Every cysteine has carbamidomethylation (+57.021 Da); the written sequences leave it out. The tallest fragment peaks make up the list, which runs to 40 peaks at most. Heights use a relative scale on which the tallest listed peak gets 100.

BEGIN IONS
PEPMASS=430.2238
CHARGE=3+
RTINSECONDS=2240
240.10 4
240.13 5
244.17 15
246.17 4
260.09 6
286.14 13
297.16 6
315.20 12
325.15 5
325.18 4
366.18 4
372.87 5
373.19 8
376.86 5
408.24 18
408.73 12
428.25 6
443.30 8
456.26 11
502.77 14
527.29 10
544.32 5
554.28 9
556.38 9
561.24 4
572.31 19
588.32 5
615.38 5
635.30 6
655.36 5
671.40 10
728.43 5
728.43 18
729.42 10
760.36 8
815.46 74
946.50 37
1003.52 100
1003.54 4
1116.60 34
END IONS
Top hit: GDLGMSGDLKAPK
ID confidence: 99%
Molecular formula: C54H93N15O19S; Intensity explained: 67%; Backbone bonds with an ion: 10 of 12; Organism: Oncorhynchus mykiss; Precursor neutral mass: 1287.650 Da
Fragment ions: y2 244.17 | internal SGD 260.09 | b3 286.14 | y3 315.20 | b4-H2O 325.15 | y11+++ 372.87 | y8++ 408.24 | internal DLKA 428.25 | y4 443.30 | y5 556.38 | b6 561.24 | y6 671.40 | y7 728.43 | y8 815.46 | y9 946.50 | y10 1003.52 | y11 1116.60

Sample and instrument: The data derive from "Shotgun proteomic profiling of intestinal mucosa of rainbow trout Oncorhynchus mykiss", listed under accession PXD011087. Organism(s): Oncorhynchus mykiss. Experimental condition: material: posterior intestinal mucosa; treatment: mock exposure (sterile tryptic soya broth); time: 3 days post exposure; extract: FASP tryptic digest. Enzymatic digestion was performed using trypsin. The spectra were recorded on TripleTOF 5600.